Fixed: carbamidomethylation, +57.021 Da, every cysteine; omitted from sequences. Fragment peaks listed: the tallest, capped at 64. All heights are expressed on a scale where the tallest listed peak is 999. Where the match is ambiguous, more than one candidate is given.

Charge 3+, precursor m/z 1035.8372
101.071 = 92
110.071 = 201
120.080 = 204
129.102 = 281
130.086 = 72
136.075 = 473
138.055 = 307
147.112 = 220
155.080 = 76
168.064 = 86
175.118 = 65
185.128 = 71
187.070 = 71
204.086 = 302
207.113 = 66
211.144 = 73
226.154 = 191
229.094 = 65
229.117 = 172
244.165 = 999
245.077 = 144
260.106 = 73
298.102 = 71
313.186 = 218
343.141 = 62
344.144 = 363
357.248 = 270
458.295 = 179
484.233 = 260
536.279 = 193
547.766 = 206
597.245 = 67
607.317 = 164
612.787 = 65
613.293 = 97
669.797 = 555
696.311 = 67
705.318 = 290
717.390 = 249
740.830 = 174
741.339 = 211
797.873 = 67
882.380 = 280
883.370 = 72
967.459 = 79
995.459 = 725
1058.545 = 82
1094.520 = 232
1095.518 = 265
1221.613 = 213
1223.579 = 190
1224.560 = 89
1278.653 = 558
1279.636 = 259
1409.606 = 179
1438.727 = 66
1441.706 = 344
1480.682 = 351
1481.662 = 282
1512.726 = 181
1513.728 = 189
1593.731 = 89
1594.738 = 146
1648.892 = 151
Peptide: ADVIHACDIVEDAAIAYGYNNIQMTLPK, 99%
Molecular formula: C136H213N35O44S2 | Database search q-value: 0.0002 | Protein: Phenylalanine--tRNA ligase beta subunit (Farsb, Q9WUA2) | Location: 356-383 | Organism: Mus musculus | Order not shown by the fragments: A1-D2, V3-H5, C7-D8, N20-I22, Q23-M24
Peak assignments: 101.071 imm. Q | 110.071 imm. H | 129.102 y1-H2O | 130.086 y1-NH3 | 136.075 imm. Y | 147.112 y1 | 185.128 internal-AI | 187.070 b2 | 211.144 internal-LP | 226.154 y2-H2O | 229.094 internal-NN | 229.117 internal-DI | 244.165 y2 | 245.077 internal-ED | 260.106 internal-QM | 344.144 internal-VED | 357.248 y3 | 458.295 y4 | 536.279 b5 | 547.766 b10^2 | 607.317 b6 | 669.797 b12^2 | 696.311 b13-H2O^2 | 705.318 b13^2 | 717.390 y6 | 740.830 b14^2 | 882.380 b8 | 967.459 a9 | 995.459 b9 | 1058.545 y9 | 1094.520 b10 | 1095.518 b10+i | 1221.613 y10 | 1223.579 b11 | 1278.653 y11 | 1409.606 b13 | 1441.706 y12 | 1480.682 b14 | 1512.726 y13 | 1513.728 y13+i | 1593.731 b15 | 1594.738 b15+i

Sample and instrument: Species sampled: Mus musculus. The sample: strain: RAW264.7; material: small extracellular vesicles from maturing osteoclasts; treatment: RANKL 100 ng/mL and M-CSF 10 ng/mL; medium: alpha-MEM with 10% FBS; extract: 100,000 g pellet, tryptic digest. The digest was prepared with trypsin. Spectra from Q Exactive.